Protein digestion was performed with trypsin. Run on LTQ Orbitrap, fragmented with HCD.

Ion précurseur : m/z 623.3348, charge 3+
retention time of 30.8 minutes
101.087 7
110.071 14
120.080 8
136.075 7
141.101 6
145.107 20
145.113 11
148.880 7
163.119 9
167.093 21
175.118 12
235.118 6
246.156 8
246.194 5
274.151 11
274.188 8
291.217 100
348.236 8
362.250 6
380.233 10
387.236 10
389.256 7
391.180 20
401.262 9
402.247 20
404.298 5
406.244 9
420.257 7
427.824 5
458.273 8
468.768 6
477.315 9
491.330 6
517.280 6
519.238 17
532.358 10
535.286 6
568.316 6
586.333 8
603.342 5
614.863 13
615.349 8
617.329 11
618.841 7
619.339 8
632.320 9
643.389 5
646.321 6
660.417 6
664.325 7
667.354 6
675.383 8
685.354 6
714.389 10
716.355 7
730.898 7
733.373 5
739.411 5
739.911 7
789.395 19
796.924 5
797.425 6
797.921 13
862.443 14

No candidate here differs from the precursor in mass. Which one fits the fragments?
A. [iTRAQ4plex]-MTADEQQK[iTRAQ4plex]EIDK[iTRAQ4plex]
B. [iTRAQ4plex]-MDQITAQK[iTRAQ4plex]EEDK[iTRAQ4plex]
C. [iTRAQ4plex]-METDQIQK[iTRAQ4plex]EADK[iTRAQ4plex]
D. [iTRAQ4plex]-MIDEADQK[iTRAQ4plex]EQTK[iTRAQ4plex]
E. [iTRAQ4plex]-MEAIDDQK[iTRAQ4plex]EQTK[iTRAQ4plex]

Pick B, [iTRAQ4plex]-MDQITAQK[iTRAQ4plex]EEDK[iTRAQ4plex]. Matches (b and y ions) = 4 for A, 16 for B, 4 for C, 3 for D and 3 for E.

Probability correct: 99%
Peak assignments:
291.217 y1
406.244 y2
535.286 y3
664.325 y4
468.768 y5^2+
568.316 y7^2+
618.841 y8^2+
675.383 y9^2+
739.411 y10^2+
796.924 y11^2+
391.180 b2
519.238 b3
632.320 b4
733.373 b5
667.354 b9^2+
789.395 b11^2+
274.188 y1-NH3
517.280 y3-H2O
646.321 y4-H2O
730.898 y10-NH3^2+
617.329 precursor-H2O^3+
401.262 internal QK[iTRAQ4plex]
402.247 internal K[iTRAQ4plex]E
619.339 y8^2+ 13C
739.911 y10^2+ 13C
797.425 y11^2+ 13C